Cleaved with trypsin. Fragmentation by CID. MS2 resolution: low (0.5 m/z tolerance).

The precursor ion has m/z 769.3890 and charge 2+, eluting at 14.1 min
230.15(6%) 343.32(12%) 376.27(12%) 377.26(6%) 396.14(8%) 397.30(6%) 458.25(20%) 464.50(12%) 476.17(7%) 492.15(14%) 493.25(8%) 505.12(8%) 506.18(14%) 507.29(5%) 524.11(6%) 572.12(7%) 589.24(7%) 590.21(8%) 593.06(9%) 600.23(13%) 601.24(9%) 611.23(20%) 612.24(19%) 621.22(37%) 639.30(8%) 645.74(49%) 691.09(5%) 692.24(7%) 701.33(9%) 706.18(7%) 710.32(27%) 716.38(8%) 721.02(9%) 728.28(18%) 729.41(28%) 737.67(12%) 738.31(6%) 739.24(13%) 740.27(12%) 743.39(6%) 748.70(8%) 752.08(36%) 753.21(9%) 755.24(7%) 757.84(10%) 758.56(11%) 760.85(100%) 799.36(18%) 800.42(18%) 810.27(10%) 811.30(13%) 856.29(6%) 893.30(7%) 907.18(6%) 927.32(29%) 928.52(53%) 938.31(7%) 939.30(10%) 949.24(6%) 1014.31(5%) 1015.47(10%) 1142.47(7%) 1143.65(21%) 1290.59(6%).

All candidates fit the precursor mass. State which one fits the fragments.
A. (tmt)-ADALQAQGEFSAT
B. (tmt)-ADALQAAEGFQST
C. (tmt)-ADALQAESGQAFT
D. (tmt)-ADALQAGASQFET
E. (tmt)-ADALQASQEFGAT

The answer is D. The matched b and y ions number 8 for A, 6 for B, 8 for C, 13 for D and 10 for E.

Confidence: 99%
Interpreted peaks: b8 (927.32), b5-H2O (710.32), y5 (611.23), b5 (728.28), b6 (799.36), y4-H2O (506.18), y7 (739.24), b4 (600.23), y8 (810.27), y3 (396.14), b10 (1142.47), y9 (938.31), b7 (856.29), y4 (524.11), y4-H2O iso1 (507.29), b9 (1014.31)